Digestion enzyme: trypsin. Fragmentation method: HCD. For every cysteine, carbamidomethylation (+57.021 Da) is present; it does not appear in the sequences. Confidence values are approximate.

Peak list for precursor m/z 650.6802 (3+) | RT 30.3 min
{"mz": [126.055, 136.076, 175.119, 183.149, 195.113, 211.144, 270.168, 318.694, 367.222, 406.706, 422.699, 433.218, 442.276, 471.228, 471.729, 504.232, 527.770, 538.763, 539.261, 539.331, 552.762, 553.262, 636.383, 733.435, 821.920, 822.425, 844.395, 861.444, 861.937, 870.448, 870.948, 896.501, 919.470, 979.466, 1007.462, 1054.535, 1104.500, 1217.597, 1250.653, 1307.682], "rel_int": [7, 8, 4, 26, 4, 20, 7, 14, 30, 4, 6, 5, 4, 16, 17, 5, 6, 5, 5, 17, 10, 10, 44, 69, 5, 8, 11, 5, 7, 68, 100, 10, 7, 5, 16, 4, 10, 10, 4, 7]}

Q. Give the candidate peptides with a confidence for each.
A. LPPPTHGPQEYPPPPAVR (0.99)

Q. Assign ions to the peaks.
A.
mz,ion
175.12,y1 +R
442.28,y4 +PAV
539.33,y5 +P
270.17,y5++
636.38,y6 +P
318.69,y6++
733.44,y7 +P
367.22,y7++
896.50,y8 +Y
1250.65,y11 +PQE
1307.68,y12 +G
821.92,y15++ +PTH
870.45,y16++ +P
211.14,b2 +LP
1054.54,b10
527.77,b10++
1217.60,b11 +Y
861.44,y16-H2O++
861.94,y16-NH3++
183.15,a2
195.11,internal PP
433.22,internal PPTH
136.08,imm Y
822.43,y15++ 13C
870.95,y16++ 13C

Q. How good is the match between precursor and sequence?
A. The computed m/z is 650.6793; the error is therefore +1.5 ppm.

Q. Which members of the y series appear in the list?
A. y1, y4, y5, y6, y7, y8, y11, y12, y15 and y16.

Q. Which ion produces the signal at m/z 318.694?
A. The peak at m/z 318.694 is assigned to y6++, which represents the last 6 residues (PPPAVR), charge 2+.

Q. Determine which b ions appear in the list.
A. b2, b10 and b11.